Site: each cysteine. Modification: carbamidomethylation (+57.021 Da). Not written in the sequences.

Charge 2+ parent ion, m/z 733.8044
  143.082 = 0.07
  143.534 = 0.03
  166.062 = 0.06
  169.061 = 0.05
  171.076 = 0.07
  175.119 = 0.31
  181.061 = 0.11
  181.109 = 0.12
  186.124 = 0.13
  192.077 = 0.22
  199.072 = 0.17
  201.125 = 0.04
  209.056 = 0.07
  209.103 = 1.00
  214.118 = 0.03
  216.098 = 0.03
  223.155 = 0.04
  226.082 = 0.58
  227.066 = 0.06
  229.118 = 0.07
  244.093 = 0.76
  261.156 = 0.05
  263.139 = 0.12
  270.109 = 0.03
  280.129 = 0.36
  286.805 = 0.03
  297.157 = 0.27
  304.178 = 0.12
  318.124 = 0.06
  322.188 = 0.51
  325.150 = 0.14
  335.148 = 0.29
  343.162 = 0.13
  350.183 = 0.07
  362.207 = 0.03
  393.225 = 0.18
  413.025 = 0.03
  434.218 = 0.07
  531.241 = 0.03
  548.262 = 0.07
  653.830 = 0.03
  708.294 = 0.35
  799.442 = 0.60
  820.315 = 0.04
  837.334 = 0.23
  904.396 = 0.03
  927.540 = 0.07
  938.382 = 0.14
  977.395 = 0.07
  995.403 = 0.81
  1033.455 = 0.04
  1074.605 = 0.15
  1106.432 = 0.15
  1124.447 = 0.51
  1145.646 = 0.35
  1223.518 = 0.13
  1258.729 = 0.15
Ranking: {"ENVEGTECNVCR": 0.99}
Monoisotopic mass: 1465.5926 Da
Error: +1.1 ppm
Backbone bonds with an ion: 10 of 11
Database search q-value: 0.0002
Taxon: Homo sapiens
Stretches of unproven order: E1-N2
Ion assignments:
995.403 y8
244.093 b2
226.082 b2-H2O
1124.447 y9
708.294 y5
175.119 y1
335.148 y2
837.334 y6
1106.432 y9-H2O
938.382 y7
325.150 b3-H2O
343.162 b3
186.124 int NV-CO
1223.518 y10
977.395 y8-H2O
434.218 y3
548.262 y4
229.118 int VE
227.066 b2-NH3
318.124 y2-NH3
820.315 y6-NH3
201.125 int VE-CO
214.118 int NV
531.241 y4-NH3
216.098 a2

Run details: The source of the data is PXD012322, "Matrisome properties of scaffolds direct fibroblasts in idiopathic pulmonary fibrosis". The specimen is from Homo sapiens. The study compares decellularized lung scaffolds from healthy donors and idiopathic pulmonary fibrosis (IPF) patients for biomechanics and matrisome composition. Healthy primary lung fibroblasts were repopulated onto both scaffold types in heavy SILAC medium and followed for up to 9 days, so newly made (heavy) proteins could be told apart from preexisting scaffold (light) proteins. Enzyme used for proteolysis: trypsin. For these measurements the instrument was Q Exactive and fragmentation was done by HCD.